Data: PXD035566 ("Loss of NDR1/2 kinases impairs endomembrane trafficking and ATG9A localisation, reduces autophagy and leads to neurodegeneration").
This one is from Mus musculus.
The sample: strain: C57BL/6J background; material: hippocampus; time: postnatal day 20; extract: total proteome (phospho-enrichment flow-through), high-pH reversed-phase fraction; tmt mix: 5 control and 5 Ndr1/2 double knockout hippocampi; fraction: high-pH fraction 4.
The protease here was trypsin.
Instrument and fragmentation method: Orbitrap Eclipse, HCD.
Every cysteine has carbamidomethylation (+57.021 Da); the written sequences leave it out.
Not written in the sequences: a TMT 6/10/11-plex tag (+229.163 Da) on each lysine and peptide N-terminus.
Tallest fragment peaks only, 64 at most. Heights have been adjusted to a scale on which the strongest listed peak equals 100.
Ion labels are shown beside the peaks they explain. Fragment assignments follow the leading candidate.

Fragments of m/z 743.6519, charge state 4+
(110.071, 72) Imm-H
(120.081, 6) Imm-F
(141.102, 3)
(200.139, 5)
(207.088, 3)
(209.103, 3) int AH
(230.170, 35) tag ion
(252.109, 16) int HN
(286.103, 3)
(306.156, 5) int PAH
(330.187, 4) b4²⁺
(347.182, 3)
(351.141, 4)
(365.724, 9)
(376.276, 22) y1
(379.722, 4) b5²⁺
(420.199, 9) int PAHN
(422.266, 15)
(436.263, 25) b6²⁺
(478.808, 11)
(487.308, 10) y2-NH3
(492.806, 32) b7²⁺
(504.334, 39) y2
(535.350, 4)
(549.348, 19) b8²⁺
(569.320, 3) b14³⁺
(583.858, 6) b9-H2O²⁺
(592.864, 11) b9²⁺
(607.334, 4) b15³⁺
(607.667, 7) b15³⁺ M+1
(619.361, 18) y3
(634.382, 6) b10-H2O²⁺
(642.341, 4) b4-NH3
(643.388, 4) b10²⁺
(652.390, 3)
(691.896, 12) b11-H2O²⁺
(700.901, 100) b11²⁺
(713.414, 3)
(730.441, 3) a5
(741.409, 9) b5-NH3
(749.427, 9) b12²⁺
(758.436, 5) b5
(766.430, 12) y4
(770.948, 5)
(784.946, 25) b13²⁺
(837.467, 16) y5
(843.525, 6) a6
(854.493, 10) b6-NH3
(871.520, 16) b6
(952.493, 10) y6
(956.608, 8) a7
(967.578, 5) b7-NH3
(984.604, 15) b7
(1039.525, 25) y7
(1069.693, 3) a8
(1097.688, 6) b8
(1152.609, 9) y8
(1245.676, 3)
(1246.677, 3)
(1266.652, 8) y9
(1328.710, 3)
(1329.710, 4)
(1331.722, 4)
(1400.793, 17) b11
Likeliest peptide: GRESVLIISTDPAHNISDAFDQK
Posterior probability: 99%
Calculated mass: 2970.5816 Da; Mass error: -1.1 ppm; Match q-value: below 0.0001; Residues the ladder does not order: G1-S4